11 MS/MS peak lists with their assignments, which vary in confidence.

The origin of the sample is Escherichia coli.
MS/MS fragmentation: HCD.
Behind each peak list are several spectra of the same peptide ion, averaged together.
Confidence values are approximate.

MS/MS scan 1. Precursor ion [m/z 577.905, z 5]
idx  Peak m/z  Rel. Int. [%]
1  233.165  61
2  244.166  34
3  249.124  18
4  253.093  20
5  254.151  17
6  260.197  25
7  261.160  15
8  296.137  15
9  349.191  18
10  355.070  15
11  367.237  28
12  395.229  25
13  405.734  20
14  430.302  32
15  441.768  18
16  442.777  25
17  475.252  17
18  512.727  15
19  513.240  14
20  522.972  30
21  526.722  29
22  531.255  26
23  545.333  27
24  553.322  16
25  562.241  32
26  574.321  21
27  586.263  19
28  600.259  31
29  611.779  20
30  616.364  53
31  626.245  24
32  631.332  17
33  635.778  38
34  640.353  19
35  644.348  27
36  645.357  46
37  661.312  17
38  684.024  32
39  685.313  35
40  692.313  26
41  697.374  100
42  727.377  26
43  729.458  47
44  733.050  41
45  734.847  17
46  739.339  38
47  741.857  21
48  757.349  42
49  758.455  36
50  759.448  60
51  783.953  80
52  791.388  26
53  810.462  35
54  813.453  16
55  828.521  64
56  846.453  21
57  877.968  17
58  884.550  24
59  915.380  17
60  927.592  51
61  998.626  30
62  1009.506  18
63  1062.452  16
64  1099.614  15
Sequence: EYVHDIPVYLIVHDN[Deamidated]PGLLGSGAHLR
Confidence: 0.60
Other possibilities: another sequence or form (confidence 0.40)
Annotation: y(7)^2+ 349.19, y(8)^2+ 405.73, y(5) 553.32, y(6) 640.35, y(7) 697.37, b(6)-H2O 739.34, b(6) 757.35, y(8) 810.46

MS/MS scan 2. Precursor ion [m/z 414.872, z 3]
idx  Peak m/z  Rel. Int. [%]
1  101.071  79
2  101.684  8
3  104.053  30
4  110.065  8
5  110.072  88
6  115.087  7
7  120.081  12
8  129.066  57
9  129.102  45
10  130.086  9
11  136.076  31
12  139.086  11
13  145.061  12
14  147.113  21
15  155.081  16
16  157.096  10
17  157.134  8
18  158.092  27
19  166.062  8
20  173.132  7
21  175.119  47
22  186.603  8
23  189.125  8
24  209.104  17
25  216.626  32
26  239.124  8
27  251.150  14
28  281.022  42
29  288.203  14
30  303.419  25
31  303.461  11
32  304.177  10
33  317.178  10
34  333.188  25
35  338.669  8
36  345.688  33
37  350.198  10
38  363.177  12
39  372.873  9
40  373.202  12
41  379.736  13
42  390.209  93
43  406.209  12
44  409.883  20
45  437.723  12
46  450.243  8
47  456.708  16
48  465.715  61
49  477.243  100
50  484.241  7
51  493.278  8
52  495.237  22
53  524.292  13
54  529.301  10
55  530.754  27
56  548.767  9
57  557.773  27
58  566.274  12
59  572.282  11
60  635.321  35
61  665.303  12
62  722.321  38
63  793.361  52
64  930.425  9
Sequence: GAALHAGGMSGGTR
Confidence: 0.99
Other possibilities: -
Molecular formula: C49H83N19O17S; Bonds covered: 10 of 13; Residues the ladder does not order: G1-A2, A3-L4, G12-T13
Annotation: a(2) 101.07, immonium M 104.05, immonium H 110.07, b(2) 129.07, int(SG) 145.06, y(1)-NH3 158.09, y(1) 175.12, y(4)-H2O^2+ 186.60, int(HA) 209.10, b(5)-H2O^2+ 216.63, y(5)^2+ 239.12, int(LH) 251.15, y(3) 333.19, y(4) 390.21, b(5) 450.24, y(10)-H2O^2+ 456.71, y(10)^2+ 465.72, y(5) 477.24, y(12)-H2O^2+ 548.77, y(12)^2+ 557.77, b(8) 635.32, y(7) 665.30, y(8) 722.32, y(9) 793.36, y(10) 930.43

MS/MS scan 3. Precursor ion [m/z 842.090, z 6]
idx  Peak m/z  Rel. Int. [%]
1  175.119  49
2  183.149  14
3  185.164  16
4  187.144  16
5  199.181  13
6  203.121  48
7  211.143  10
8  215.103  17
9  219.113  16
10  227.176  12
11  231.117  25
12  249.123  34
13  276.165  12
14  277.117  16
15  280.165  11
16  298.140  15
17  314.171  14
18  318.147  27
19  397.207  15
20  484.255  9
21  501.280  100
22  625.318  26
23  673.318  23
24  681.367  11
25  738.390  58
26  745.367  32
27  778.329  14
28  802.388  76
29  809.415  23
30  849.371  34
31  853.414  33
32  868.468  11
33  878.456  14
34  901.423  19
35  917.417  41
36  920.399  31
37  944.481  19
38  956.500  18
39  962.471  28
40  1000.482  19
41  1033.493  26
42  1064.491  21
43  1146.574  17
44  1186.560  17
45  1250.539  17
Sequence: FEPEAVIDVATLTGAC[Carbamidomethyl]VIALGHHITGLMAN[Deamidated]HNPLAHELIAASEQSGDR
Confidence: 0.30
Other possibilities: FEPEAVIDVATLTGAC[Carbamidomethyl]VIALGHHITGLMANHN[Deamidated]PLAHELIAASEQSGDR (confidence 0.30); another sequence or form (confidence 0.40)
These differ only in where the modification sits.
Annotation for the leading candidate: y(1) 175.12, a(2) 249.12, b(2) 277.12, int(PEA) 298.14, int(PEAV) 397.21, int(PEAVID) 625.32, b(6) 673.32, y(7) 778.33, y(8) 849.37, b(8) 901.42, y(9) 920.40, b(9) 1000.48, y(10) 1033.49, y(11) 1146.57

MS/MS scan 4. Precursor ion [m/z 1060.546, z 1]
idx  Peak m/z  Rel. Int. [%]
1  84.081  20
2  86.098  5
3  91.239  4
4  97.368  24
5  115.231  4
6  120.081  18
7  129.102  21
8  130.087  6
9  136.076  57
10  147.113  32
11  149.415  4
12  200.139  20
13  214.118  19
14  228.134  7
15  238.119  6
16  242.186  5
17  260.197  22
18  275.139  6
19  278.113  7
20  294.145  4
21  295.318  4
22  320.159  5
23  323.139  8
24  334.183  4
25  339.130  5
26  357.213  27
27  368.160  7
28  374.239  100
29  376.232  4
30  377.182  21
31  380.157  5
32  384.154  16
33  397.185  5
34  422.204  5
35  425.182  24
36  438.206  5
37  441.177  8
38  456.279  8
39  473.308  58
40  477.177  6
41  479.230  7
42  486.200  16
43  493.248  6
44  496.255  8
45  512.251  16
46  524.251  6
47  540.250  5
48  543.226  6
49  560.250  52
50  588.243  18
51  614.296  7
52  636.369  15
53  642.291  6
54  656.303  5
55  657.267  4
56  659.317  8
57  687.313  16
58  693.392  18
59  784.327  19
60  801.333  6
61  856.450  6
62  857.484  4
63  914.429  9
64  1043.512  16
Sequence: FGYGYVNLK
Confidence: 0.99
Other possibilities: -
Molecular formula: C52H73N11O13; Bonds covered: 7 of 8; Protein: NADH-quinone oxidoreductase subunit G (nuoG, P33602); Residues the ladder does not order: F1-G2
Annotation: immonium K-NH3 84.08, immonium L/I 86.10, immonium F 120.08, y(1)-H2O 129.10, immonium Y 136.08, y(1) 147.11, int(NL-CO) 200.14, int(VN) 214.12, int(NL) 228.13, y(2)-H2O 242.19, y(2) 260.20, int(GYG) 278.11, int(GYV) 320.16, b(3) 368.16, y(3) 374.24, int(YVN) 377.18, int(YGY) 384.15, a(4) 397.19, b(4) 425.18, int(GYGY) 441.18, y(4)-NH3 456.28, y(4) 473.31, a(5) 560.25, b(5) 588.24, y(5) 636.37, a(6) 659.32, b(6) 687.31, y(6) 693.39, b(7)-NH3 784.33, y(7) 856.45, b(8) 914.43, prec-NH3 1043.51

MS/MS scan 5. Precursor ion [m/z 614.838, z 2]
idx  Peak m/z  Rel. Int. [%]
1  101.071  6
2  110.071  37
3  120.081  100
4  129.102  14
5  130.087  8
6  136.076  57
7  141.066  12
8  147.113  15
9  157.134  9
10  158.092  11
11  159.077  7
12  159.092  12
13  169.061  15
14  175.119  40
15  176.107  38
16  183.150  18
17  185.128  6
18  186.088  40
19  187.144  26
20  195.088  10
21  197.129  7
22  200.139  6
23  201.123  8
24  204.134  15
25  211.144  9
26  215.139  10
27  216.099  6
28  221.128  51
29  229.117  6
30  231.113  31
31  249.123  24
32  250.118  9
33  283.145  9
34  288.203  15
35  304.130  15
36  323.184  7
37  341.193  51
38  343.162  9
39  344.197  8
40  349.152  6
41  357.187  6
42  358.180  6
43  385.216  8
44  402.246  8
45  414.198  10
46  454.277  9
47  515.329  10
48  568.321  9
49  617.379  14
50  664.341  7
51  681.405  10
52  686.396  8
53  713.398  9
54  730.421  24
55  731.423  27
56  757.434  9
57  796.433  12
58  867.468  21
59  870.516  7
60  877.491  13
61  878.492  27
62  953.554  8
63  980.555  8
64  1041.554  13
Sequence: FTLADLNIHGK
Confidence: 0.99
Other possibilities: -
Molecular formula: C56H89N15O16; Bonds covered: 9 of 10; Protein: Uncharacterized protein YbiU (ybiU, P75791); Residues the ladder does not order: F1-T2
Annotation: immonium H 110.07, immonium F 120.08, y(1)-H2O 129.10, y(1)-NH3 130.09, y(1) 147.11, y(2) 204.13, a(2) 221.13, b(2)-H2O 231.11, b(2) 249.12, y(3)-H2O 323.18, y(3) 341.19, int(DLN) 343.16, b(3)-H2O 344.20, int(ADLN) 414.20, y(4) 454.28, y(5) 568.32, y(6) 681.41, y(7) 796.43, y(8) 867.47, y(9) 980.56

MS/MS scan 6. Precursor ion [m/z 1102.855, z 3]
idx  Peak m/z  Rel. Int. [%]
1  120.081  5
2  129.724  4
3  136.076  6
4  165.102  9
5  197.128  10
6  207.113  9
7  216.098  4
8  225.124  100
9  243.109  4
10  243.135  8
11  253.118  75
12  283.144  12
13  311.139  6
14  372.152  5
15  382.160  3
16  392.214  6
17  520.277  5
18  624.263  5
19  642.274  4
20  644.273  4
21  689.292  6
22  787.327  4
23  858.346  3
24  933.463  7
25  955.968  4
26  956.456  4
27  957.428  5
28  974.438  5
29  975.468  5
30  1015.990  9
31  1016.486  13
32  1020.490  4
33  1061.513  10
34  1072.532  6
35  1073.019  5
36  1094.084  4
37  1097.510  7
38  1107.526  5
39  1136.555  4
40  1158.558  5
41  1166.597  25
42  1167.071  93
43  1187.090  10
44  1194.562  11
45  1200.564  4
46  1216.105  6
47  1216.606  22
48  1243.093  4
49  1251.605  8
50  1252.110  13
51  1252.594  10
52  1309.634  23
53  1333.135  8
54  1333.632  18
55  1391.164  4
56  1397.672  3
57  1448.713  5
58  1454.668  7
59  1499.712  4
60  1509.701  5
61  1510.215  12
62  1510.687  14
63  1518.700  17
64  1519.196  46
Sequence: FYTNYWVPNPNLRPETN[Deamidated]ETQEYGFGLR
Confidence: 0.75
Other possibilities: FYTNYWVPNPN[Deamidated]LRPETNETQEYGFGLR (confidence 0.10); another sequence or form (confidence 0.15)
These differ only in where the modification sits.
Annotation for the leading candidate: immonium F 120.08, immonium Y 136.08, a(2) 283.14, b(2) 311.14, b(5) 689.29, b(6)-NH3 858.35, y(16)^2+ 955.97, y(16)^2+ isotope 956.46, b(7) 974.44, y(18)^2+ 1061.51, y(20)-NH3^2+ 1158.56, y(20)^2+ 1167.07, y(21)^2+ 1216.61, y(22)^2+ 1309.63, y(23)^2+ 1391.16, b(12) 1509.70

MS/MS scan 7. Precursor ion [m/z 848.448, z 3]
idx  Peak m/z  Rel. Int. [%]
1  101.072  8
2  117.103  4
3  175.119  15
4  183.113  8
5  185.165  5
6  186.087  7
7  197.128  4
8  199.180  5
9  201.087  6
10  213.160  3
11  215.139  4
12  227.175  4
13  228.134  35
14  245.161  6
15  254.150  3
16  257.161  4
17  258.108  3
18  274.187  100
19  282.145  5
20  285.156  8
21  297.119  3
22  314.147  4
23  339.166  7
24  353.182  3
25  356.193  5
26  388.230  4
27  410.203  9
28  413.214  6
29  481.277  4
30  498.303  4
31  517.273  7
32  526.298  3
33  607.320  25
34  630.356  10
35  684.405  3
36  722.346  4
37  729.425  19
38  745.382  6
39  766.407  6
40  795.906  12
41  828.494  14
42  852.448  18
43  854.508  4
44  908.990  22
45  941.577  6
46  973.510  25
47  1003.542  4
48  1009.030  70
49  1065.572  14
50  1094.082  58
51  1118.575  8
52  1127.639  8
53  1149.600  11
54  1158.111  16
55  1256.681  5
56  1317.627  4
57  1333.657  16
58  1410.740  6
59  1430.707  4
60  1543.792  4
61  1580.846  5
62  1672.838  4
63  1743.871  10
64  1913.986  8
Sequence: GAVQ[Deamidated]GIAELITRPGLMNVDFADVR
Confidence: 0.99
Other possibilities: -
Molecular formula: C111H183N31O35S; Bonds covered: 14 of 23; Protein: Cell division protein FtsZ (ftsZ, P0A9A6); Residues the ladder does not order: G1-V3, P13-V18, F20-D22
Annotation: a(2) 101.07, y(1) 175.12, int(IT-H2O) 197.13, int(LI-CO) 199.18, int(AE) 201.09, int(IT) 215.14, int(LI) 227.18, b(3) 228.13, y(2)-NH3 257.16, y(2) 274.19, b(4)-H2O 339.17, y(5) 607.32, y(6) 722.35, y(13)^2+ 745.38, y(14)^2+ 795.91, y(15)^2+ 852.45, y(16)^2+ 908.99, y(17)^2+ 973.51, y(18)^2+ 1009.03, y(19)^2+ 1065.57, y(20)^2+ 1094.08, y(21)-H2O^2+ 1149.60, y(12) 1333.66

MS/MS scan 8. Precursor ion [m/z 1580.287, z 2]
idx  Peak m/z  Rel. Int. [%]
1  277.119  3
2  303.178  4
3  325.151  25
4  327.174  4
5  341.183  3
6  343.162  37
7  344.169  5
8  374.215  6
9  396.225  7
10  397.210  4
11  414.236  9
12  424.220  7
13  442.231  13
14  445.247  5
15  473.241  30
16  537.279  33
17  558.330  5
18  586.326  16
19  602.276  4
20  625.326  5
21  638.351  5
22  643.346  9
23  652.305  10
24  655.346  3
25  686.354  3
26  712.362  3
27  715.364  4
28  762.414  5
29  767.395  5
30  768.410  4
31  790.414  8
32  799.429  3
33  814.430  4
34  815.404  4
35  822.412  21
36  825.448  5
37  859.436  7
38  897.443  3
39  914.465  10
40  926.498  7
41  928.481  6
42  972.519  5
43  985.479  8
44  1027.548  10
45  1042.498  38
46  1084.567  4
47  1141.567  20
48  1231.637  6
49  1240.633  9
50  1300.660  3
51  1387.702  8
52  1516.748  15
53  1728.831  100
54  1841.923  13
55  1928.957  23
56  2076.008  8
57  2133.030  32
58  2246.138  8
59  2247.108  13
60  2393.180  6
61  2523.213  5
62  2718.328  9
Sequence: EVNVPVEFIGFSIPDEFVVGYGIDYAQR
Confidence: 0.99
Other possibilities: -
Molecular formula: C148H215N33O44; Bonds covered: 21 of 27; Protein: Hypoxanthine phosphoribosyltransferase (hpt, P0A9M2); Residues the ladder does not order: E1-N3, P5-V6, P14-D15, G22-I23, Q27-R28
Annotation: int(EF) 277.12, y(2) 303.18, b(3)-H2O 325.15, b(3) 343.16, b(3) isotope 344.17, y(3) 374.22, a(4) 414.24, b(4)-H2O 424.22, b(4) 442.23, int(FSIP) 445.25, int(PVEF) 473.24, y(4) 537.28, int(PVEFI) 586.33, b(6) 638.35, int(PVEFIG) 643.35, y(5) 652.31, b(7) 767.40, b(7) isotope 768.41, y(7) 822.41, b(8)-NH3 897.44, b(8) 914.47, y(8) 985.48, b(9) 1027.55, y(9) 1042.50, b(10) 1084.57, y(10) 1141.57, b(11) 1231.64, y(11) 1240.63, b(12)-H2O 1300.66, y(12) 1387.70, y(13) 1516.75, y(15) 1728.83, y(16) 1841.92, y(17) 1928.96, y(18) 2076.01, y(19) 2133.03, y(20) 2246.14, y(20) isotope 2247.11, y(21) 2393.18, y(24) 2718.33

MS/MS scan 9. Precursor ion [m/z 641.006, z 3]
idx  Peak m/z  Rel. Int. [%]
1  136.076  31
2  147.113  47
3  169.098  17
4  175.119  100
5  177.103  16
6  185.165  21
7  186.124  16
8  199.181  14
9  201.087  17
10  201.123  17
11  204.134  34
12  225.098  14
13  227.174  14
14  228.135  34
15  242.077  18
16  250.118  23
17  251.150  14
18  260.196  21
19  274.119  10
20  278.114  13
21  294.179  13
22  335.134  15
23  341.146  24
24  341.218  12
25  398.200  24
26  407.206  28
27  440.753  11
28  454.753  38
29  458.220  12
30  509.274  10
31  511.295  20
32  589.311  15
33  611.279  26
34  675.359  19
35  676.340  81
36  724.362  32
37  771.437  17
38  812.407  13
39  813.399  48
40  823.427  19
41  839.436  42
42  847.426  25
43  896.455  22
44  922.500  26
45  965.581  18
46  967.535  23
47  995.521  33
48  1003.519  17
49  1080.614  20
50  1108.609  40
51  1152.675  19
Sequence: GGVSLRPGDGVIHSWLN[Deamidated]R
Confidence: 0.90
Other possibilities: -
Molecular formula: C84H133N27O25; Bonds covered: 7 of 17; Protein: Aconitate hydratase B (acnB, P36683); Residues the ladder does not order: G1-D9, W15-N17
Annotation: y(1) 175.12, a(3) 186.12, y(6)-H2O^2+ 398.20, y(6)^2+ 407.21, y(4) 589.31, y(5) 676.34, y(6) 813.40, b(9) 839.44, b(10) 896.46, a(11) 967.54, b(11) 995.52, a(12) 1080.61, b(12) 1108.61

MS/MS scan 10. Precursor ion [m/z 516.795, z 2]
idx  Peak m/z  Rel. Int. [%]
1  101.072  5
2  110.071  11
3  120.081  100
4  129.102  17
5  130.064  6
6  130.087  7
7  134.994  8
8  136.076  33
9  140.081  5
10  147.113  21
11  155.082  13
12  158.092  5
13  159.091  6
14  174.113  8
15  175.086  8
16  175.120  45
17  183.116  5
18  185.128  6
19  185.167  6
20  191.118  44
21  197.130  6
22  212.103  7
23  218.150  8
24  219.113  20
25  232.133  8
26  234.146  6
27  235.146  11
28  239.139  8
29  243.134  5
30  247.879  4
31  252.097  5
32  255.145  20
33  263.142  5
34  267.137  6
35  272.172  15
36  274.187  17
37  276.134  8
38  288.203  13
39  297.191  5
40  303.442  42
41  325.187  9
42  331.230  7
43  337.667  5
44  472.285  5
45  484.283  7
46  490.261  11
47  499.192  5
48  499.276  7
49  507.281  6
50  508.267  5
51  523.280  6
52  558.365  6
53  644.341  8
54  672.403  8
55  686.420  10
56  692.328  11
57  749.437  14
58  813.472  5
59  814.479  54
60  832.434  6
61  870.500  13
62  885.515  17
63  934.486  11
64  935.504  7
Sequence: FAGAQNLLAK
Confidence: 0.99
Other possibilities: -
Molecular formula: C47H77N13O13; Bonds covered: 8 of 9; Protein: Penicillin-binding protein activator LpoA (lpoA, P45464); Residues the ladder does not order: N6-L7
Annotation: immonium Q 101.07, immonium F 120.08, y(1)-H2O 129.10, y(1)-NH3 130.09, y(1) 147.11, a(2) 191.12, y(2) 218.15, b(2) 219.11, b(3) 276.13, y(3) 331.23, y(5) 558.37, y(6) 686.42, y(8) 814.48, y(9) 885.52

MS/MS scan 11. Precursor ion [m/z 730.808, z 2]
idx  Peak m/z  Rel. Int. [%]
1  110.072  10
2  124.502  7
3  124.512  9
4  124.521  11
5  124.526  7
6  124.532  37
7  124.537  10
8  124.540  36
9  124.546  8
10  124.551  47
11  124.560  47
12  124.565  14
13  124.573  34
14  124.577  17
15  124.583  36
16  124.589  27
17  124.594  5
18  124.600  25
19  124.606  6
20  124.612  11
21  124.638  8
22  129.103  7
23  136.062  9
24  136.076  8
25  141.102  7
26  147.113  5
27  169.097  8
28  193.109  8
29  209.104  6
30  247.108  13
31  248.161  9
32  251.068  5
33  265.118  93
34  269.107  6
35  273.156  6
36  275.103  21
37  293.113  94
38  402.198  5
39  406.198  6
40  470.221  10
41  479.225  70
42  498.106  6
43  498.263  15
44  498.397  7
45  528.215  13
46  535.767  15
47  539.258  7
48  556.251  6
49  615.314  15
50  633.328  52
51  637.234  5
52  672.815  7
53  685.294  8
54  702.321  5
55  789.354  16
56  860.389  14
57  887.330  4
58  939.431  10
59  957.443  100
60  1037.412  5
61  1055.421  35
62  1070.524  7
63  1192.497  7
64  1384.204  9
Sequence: EYLPASYH[Phospho]EGSK
Confidence: 0.90
Other possibilities: -
Molecular formula: C62H90N15O24P; Bonds covered: 5 of 11; Protein: Bifunctional aldehyde-alcohol dehydrogenase AdhE (adhE, P0A9Q7); Residues the ladder does not order: E1-Y2, P4-A5, S6-Y7, H8-S11
Annotation: immonium H 110.07, y(1)-H2O 129.10, immonium Y 136.08, y(1) 147.11, a(2) 265.12, y(3)-H2O 273.16, b(2)-H2O 275.10, b(2) 293.11, y(4)-H2O 402.20, b(3) 406.20, y(9)^2+ 528.22, y(5) 637.23, y(7) 887.33, y(9)-H2O 1037.41, y(9) 1055.42